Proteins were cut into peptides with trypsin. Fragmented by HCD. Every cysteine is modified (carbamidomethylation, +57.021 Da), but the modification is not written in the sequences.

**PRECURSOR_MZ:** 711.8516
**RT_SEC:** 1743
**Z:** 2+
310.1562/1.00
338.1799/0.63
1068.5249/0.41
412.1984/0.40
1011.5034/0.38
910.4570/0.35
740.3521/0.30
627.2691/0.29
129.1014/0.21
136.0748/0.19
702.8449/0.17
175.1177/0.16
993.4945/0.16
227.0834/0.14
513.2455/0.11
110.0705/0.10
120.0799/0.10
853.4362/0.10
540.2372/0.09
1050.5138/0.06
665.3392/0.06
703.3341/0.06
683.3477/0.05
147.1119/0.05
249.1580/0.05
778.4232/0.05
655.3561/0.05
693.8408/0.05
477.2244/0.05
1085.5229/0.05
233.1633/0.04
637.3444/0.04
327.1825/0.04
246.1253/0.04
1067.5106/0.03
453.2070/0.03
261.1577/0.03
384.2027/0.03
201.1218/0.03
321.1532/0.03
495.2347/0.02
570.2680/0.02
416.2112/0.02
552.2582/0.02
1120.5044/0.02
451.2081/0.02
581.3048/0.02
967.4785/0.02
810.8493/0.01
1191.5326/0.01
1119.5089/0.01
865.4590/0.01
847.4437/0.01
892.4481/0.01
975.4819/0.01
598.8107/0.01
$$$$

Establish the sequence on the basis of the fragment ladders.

The precursor's neutral mass is 1421.689 Da, given m/z 711.8516 and charge 2+.

The y ladder begins at 19.018 (water plus a proton) and is read from the C-terminus:
y1 175.1177: +156.0999 = R
y2 338.1799: +163.0622 = Y
y3 453.2070: +115.0271 = D
y4 540.2372: +87.0302 = S
y5 627.2691: +87.0319 = S
y6 740.3521: +113.0830 = L/I
y7 853.4362: +113.0841 = L/I
y8 910.4570: +57.0208 = G
y9 1011.5034: +101.0464 = T
y10 1068.5249: +57.0215 = G
The last y ion falls 354.17 short of MH+, which corresponds to K(+226.08)

b series, reading in from the N-terminus, initial value a proton (1.007):
b ion 412.1984: +411.1911 = residues not identified by this step
b ion 513.2455: +101.0471 = T
b ion 570.2680: +57.0225 = G
b ion 683.3477: +113.0797 = L/I
b ion 1085.5229: +402.1752 = residues not identified by this step
Difference between MH+ less water and the last b ion: 319.16 = a gap that fits R + Y (order open)

Assigned peptide K(bio)GTGLLSSDYR, theoretical mass 1421.697 Da. The masses do not tell L from I, so that choice is not read from the ladders.

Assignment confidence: 0.90
Identified fragments: 136.07: Imm-Y, 175.12: y1, 201.12: int. LS, 321.15: y2-NH3, 327.18: a1, 338.18: y2, 384.20: a2, 412.20: b2, 453.21: y3, 495.23: b3-H2O, 513.25: b3, 540.24: y4, 552.26: b4-H2O, 570.27: b4, 627.27: y5, 655.36: a5, 665.34: b5-H2O, 683.35: b5, 702.84: precursor-H2O^2+, 703.33: precursor-NH3^2+, 740.35: y6, 778.42: b6-H2O, 853.44: y7, 865.46: b7-H2O, 892.45: y8-H2O, 910.46: y8, 993.49: y9-H2O, 1011.50: y9, 1050.51: y10-H2O, 1067.51: b9-H2O, 1068.52: y10, 1085.52: b9